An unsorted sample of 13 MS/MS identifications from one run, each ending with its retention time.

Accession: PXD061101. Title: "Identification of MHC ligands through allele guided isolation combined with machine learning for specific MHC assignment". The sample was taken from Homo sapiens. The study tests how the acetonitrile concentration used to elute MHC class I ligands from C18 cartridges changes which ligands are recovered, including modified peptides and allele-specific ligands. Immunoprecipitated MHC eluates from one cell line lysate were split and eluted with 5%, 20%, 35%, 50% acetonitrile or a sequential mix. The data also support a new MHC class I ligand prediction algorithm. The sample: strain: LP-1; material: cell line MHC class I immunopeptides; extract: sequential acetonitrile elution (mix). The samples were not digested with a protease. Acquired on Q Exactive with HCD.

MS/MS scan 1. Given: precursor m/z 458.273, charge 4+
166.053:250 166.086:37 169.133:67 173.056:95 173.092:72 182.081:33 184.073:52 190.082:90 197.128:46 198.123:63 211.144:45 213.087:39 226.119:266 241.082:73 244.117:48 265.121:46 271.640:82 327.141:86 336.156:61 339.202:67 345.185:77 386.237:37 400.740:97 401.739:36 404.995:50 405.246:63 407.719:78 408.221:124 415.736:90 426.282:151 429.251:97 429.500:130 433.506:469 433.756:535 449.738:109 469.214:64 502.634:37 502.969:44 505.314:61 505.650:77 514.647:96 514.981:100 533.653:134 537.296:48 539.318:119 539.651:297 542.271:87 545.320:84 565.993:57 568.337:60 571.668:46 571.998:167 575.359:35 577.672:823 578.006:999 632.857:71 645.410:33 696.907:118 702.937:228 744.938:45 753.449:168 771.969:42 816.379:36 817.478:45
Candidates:
#1 VPQIKEGKRVLIAAHGN	99%
Explained peaks: 578.006 y16(3+) isotope; 577.672 y16(3+); 433.756 y16(4+) isotope; 433.506 y16(4+); 753.449 y14(2+); 696.907 y13(2+); 173.056 y2-NH3; 190.082 y2; 327.141 y3; 545.320 y15(3+); 632.857 y12(2+); 169.133 a2; 339.202 b6-H2O(2+); 469.214 y5; 568.337 y11(2+); 197.128 b2; 744.938 y14-NH3(2+); 817.478 y15(2+); 502.969 y14(3+) isotope; 502.634 y14(3+)
RT (min): 26.5

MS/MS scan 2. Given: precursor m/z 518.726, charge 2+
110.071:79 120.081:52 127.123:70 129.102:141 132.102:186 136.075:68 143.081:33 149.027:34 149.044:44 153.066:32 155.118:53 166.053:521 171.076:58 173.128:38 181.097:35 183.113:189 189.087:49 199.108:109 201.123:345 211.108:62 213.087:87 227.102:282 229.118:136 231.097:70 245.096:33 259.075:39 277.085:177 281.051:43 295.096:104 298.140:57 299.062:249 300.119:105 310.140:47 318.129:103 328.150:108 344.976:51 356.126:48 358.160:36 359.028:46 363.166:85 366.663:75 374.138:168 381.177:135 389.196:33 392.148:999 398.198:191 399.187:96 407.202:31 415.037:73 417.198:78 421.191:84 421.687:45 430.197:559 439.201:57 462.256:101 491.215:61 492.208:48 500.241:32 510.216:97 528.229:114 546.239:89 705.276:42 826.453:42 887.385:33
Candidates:
#1 EVSTEVPEM(ox)	90%
Explained peaks: 392.148 y3; 166.053 y1; 201.123 a2; 227.102 PE internal; 277.085 y2-H2O; 374.138 y3-H2O; 229.118 b2; 528.229 b5-H2O; 199.108 PE-CO internal; 328.150 y3-CH4SO; 300.119 STE-H2O internal; 295.096 y2; 318.129 STE internal; 510.216 precursor-NH3(2+); 399.187 b4-H2O; 546.239 b5; 417.198 b4; 231.097 y2-CH4SO; 211.108 b2-H2O; 491.215 y4; 171.076 ST-H2O internal; 298.140 b3-H2O; 189.087 ST internal
RT (min): 24.2

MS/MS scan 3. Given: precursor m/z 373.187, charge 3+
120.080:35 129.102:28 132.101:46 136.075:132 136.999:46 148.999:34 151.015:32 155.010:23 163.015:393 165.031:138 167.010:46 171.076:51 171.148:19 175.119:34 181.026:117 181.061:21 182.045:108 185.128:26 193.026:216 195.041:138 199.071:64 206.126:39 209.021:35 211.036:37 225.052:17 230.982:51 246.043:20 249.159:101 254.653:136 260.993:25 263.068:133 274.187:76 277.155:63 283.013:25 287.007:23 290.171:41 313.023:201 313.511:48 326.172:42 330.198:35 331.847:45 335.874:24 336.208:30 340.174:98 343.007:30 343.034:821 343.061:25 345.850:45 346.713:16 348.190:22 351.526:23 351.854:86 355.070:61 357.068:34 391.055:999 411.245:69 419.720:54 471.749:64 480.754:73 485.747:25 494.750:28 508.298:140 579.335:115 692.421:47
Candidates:
#1 DM(ox)YLAPHVR	99%
Explained peaks: 508.298 y4; 254.653 y4(2+); 263.068 b2; 136.075 immonium Y; 579.335 y5; 351.854 precursor-CH4SO(3+); 274.187 y2; 411.245 y3; 199.071 b2-CH4SO; 692.421 y6; 290.171 y5(2+); 206.126 y3(2+); 175.119 y1; 346.713 y6(2+)
RT (min): 25.4

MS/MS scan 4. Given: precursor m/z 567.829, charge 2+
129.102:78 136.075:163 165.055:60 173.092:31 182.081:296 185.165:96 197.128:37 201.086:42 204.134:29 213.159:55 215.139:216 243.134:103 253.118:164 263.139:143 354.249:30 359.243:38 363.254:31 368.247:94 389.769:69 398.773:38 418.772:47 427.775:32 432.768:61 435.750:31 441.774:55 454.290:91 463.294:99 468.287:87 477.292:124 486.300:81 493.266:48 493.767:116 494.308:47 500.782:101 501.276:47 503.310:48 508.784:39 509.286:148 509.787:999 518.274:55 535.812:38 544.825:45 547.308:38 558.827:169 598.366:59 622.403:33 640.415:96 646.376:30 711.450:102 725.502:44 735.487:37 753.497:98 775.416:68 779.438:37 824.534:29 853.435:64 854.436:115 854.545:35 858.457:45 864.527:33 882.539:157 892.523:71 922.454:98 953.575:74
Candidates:
#1 ELIRKIEAY	99%
Explained peaks: 182.081 y1; 215.139 a2; 558.827 precursor-H2O(2+); 253.118 y2; 136.075 immonium Y; 882.539 b7; 477.292 b8(2+); 243.134 b2; 753.497 b6; 640.415 b5; 368.247 b6-H2O(2+); 468.287 b8-H2O(2+); 953.575 b8; 892.523 y7; 432.768 b7-H2O(2+); 441.774 b7(2+); 503.310 y8(2+); 494.308 b4-H2O; 725.502 a6; 779.438 y6; 735.487 b6-H2O; 854.545 a7; 622.403 b5-H2O; 864.527 b7-H2O
RT (min): 37.3

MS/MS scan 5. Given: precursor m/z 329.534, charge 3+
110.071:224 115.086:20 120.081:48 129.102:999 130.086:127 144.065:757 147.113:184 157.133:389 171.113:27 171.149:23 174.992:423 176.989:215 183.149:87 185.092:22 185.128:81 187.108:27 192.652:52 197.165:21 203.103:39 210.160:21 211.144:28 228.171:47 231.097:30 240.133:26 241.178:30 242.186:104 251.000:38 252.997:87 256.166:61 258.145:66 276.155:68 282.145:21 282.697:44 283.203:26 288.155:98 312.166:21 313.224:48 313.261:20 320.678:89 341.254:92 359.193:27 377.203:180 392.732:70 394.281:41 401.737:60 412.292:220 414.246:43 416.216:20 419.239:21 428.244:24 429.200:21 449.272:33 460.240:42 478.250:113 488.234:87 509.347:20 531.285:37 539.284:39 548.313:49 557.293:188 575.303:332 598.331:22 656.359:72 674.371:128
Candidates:
#1 ALKVPTTEK	99%
Explained peaks: 129.102 y1-H2O; 157.133 a2; 575.303 y5; 412.292 b4; 557.293 y5-H2O; 147.113 y1; 377.203 y3; 674.371 y6; 130.086 y1-NH3; 478.250 y4; 288.155 y5(2+); 341.254 LKV internal; 185.128 b2; 656.359 y6-H2O; 392.732 y7-H2O(2+); 276.155 y2; 258.145 y2-H2O; 401.737 y7(2+); 313.224 b3; 460.240 y4-H2O; 394.281 b4-H2O; 449.272 y8-H2O(2+); 359.193 y3-H2O; 429.200 PTTE internal; 509.347 b5
RT (min): 15.8

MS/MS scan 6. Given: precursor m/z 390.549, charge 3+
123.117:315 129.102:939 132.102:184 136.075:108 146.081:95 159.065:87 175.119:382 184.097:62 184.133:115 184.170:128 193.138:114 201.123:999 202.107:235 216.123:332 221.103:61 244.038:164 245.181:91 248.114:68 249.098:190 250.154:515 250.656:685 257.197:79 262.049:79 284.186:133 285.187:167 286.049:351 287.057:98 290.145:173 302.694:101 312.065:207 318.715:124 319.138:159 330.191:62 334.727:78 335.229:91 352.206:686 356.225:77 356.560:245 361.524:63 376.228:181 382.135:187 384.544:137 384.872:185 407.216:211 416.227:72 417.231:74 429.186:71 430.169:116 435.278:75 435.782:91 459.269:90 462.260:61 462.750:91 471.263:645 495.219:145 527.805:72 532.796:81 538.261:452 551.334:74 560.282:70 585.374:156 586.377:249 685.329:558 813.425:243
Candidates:
#1 DLKKFFTDR	99%
Explained peaks: 201.123 a2; 352.206 y8(3+); 471.263 y7(2+); 685.329 y5; 538.261 y4; 175.119 y1; 813.425 y6; 407.216 y6(2+); 384.872 precursor-NH3(3+); 290.145 y2; 384.544 precursor-H2O(3+); 462.750 y7-NH3(2+); 551.334 KKFF internal; 527.805 y8(2+); 462.260 y7-H2O(2+)
RT (min): 41.2

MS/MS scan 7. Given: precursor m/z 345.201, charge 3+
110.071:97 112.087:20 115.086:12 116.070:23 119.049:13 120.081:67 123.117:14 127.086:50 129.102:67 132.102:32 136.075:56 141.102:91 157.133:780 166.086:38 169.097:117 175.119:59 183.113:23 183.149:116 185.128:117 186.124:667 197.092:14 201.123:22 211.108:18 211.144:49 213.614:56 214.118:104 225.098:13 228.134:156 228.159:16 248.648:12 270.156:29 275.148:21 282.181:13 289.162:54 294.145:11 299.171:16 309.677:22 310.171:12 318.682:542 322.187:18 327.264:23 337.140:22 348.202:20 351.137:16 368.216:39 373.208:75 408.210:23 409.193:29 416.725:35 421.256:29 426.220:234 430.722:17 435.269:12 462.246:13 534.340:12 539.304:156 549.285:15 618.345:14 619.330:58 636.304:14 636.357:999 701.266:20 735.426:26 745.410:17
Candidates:
#1 ALNVPLHNR	99%
Explained peaks: 636.357 y5; 157.133 a2; 186.124 NV-CO internal; 318.682 y5(2+); 426.220 y3; 228.134 LN internal; 539.304 y4; 185.128 b2; 183.149 PL-CO internal; 214.118 NV internal; 110.071 immonium H; 175.119 y1; 619.330 y5-NH3; 213.614 y3(2+); 289.162 y2; 211.144 PL internal; 368.216 y6(2+); 416.725 y7-NH3(2+); 270.156 y4(2+); 409.193 y3-NH3; 735.426 y6; 408.210 y3-H2O; 348.202 PLH internal; 112.087 immonium R-NH3; 299.171 b3; 462.246 PLHN internal; 310.171 y5-NH3(2+)
RT (min): 24.4

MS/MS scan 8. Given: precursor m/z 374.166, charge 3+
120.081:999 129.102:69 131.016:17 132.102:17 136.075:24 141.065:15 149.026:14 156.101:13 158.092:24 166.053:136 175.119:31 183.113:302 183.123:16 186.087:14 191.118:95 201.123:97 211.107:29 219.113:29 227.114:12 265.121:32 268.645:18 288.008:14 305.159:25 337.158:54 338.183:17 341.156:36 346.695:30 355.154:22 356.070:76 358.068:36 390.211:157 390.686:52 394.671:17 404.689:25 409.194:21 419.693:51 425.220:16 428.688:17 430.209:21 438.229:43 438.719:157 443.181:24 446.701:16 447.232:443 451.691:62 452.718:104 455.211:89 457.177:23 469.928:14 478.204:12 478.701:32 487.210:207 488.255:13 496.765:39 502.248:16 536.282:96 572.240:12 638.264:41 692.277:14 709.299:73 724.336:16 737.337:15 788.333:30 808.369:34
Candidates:
#1 FANDDRHVM(ox)	99%
Explained peaks: 120.081 immonium F; 487.210 y8(2+); 166.053 y1; 201.123 y2-CH4SO; 191.118 a2; 455.211 y8-CH4SO(2+); 451.691 y7(2+); 337.158 y5(2+); 419.693 y7-CH4SO(2+); 265.121 y2; 478.701 y8-NH3(2+); 788.333 y6; 219.113 b2; 305.159 a3; 443.181 y7-NH3(2+); 158.092 AN-CO internal; 409.194 DRH internal; 394.671 y6(2+); 428.688 b7(2+); 338.183 y3-CH4SO; 724.336 y6-CH4SO; 186.087 AN internal; 478.204 y8-H2O(2+)
RT (min): 3.2

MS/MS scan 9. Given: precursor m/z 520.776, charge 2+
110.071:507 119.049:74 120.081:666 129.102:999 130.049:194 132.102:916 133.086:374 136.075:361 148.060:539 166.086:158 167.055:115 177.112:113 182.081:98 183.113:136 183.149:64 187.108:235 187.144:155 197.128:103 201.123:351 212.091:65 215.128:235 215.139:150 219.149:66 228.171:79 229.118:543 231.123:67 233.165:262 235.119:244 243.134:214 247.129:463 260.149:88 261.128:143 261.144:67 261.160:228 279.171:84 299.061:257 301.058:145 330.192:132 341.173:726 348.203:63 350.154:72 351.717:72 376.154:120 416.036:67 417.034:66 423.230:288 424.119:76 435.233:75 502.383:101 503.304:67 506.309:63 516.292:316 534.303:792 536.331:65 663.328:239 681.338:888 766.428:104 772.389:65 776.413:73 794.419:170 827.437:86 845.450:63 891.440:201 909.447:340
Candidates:
#1 HPLSVM(ox)LDL	99%
Explained peaks: 132.102 y1; 681.338 b6; 534.303 b5; 341.173 b6(2+); 229.118 y2-H2O; 110.071 immonium H; 247.129 y2; 201.123 LS internal; 909.447 b8; 516.292 b5-H2O; 235.119 b2; 663.328 b6-H2O; 187.108 SV internal; 891.440 b8-H2O; 794.419 b7; 261.128 M(ox)L internal; 183.113 LS-H2O internal; 330.192 b3-H2O; 376.154 M(ox)LD internal; 766.428 a7; 435.233 b4; 776.413 b7-H2O; 506.309 a5; 845.450 b8-CH4SO; 348.203 b3
RT (min): 66.7

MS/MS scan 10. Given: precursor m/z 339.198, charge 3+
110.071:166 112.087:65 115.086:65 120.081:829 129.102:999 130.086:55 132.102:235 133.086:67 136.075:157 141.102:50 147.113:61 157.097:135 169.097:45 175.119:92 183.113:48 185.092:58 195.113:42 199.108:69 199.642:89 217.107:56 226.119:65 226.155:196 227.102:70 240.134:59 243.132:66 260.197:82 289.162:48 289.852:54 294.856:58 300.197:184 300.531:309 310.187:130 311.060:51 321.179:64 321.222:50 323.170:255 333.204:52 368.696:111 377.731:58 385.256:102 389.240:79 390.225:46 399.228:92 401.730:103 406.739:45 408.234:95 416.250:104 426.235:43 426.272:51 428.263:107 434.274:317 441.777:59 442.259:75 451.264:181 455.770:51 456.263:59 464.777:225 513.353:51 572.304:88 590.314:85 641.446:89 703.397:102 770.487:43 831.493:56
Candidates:
#1 SPKLSNKEL	99%
Explained peaks: 132.102 y1; 464.777 y8(2+); 157.097 b3(2+); 310.187 y8(3+); 416.250 y7(2+); 703.397 y6; 572.304 y5-H2O; 590.314 y5; 389.240 y3; 243.132 y2-H2O; 456.263 y8-NH3(2+); 185.092 b2; 831.493 y7; 426.272 b4; 455.770 y8-H2O(2+)
RT (min): 14.3

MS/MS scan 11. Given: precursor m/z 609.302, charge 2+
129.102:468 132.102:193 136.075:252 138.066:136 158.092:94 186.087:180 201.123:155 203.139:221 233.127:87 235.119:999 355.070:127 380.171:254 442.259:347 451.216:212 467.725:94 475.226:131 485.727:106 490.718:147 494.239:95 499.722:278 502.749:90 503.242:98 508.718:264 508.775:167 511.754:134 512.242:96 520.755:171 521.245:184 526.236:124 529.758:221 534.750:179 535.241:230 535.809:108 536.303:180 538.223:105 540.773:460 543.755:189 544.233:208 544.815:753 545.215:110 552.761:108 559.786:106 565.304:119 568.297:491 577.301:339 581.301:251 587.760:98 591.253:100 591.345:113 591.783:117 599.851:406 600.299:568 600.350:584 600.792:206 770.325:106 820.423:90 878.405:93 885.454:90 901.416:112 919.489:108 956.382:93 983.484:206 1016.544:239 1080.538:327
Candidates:
#1 HPYM(ox)KDLNAL	99%
Explained peaks: 235.119 b2; 600.299 precursor-H2O(2+); 540.773 y9(2+); 577.301 precursor-CH4SO(2+); 1080.538 y9; 499.722 b8-NH3(2+); 380.171 b3-H2O; 136.075 immonium Y; 1016.544 y9-CH4SO; 535.241 b9-NH3(2+); 203.139 y2; 451.216 b7(2+); 600.792 precursor-NH3(2+); 983.484 y8; 132.102 y1; 543.755 b9(2+); 534.750 b9-H2O(2+); 508.775 y9-CH4SO(2+); 901.416 b7; 545.215 b4; 919.489 y8-CH4SO; 770.325 b6-H2O; 820.423 y7
RT (min): 27.2

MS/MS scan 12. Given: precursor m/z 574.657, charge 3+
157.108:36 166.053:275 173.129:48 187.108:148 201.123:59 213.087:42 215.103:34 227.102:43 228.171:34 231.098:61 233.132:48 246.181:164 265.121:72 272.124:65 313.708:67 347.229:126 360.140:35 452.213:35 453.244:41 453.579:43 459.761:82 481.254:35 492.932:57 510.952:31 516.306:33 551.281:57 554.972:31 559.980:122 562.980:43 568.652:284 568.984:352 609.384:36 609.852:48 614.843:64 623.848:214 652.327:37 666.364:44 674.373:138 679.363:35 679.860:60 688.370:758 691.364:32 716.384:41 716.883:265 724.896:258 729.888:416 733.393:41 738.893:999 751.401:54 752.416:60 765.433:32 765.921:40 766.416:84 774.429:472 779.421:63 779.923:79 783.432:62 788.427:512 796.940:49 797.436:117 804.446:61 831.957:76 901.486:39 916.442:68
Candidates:
#1 RTVIRYELNTETVK	99%
Explained peaks: 738.893 b12(2+); 688.370 b11(2+); 788.427 b13(2+); 774.429 y13-H2O(2+); 729.888 b12-H2O(2+); 568.984 precursor-NH3(3+); 568.652 precursor-H2O(3+); 623.848 b10(2+); 246.181 y2; 674.373 y11-H2O(2+); 347.229 y3; 459.761 b7(2+); 779.923 b13-H2O(2+) isotope; 313.708 b5(2+); 614.843 b10-H2O(2+); 779.421 b13-H2O(2+); 783.432 y13(2+); 804.446 y7; 231.098 TE internal; 679.860 b11-NH3(2+); 201.123 TV internal; 173.129 TV-CO internal; 213.087 TE-H2O internal; 901.486 b7-NH3; 609.384 b5-NH3; 679.363 b11-H2O(2+); 228.171 y2-H2O; 516.306 b8(2+); 691.364 y6
RT (min): 33.0

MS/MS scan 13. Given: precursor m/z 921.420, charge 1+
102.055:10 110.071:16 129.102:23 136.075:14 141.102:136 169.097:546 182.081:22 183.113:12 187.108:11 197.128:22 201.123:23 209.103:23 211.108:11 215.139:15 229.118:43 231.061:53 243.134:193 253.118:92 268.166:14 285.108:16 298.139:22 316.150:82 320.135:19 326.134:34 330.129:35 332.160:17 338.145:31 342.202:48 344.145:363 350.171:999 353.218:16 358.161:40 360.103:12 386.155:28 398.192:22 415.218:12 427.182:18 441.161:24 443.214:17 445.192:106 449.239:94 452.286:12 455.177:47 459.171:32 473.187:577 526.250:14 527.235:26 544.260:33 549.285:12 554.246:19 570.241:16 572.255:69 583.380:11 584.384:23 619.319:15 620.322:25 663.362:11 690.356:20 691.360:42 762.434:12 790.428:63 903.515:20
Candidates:
#1 DDLEVPAY	99%
Explained peaks: 350.171 y3; 473.187 b4; 169.097 PA internal; 344.145 b3; 243.134 LE internal; 141.102 PA-CO internal; 445.192 a4; 449.239 y4; 253.118 y2; 316.150 a3; 572.255 b5; 231.061 b2; 342.202 LEV internal; 455.177 b4-H2O; 229.118 DL internal; 691.360 y6; 358.161 DLE internal; 544.260 a5; 201.123 DL-CO internal; 197.128 VP internal; 182.081 y1; 554.246 b5-H2O; 332.160 y3-H2O; 215.139 LE-CO internal; 268.166 VPA internal; 136.075 immonium Y; 102.055 immonium E
Probably co-isolated: HAEPLAAVL (1+, m/z 920.52): 209.103 b2; 338.145 b3; 583.380 y6; 619.319 b6; 690.356 b7
RT (min): 55.7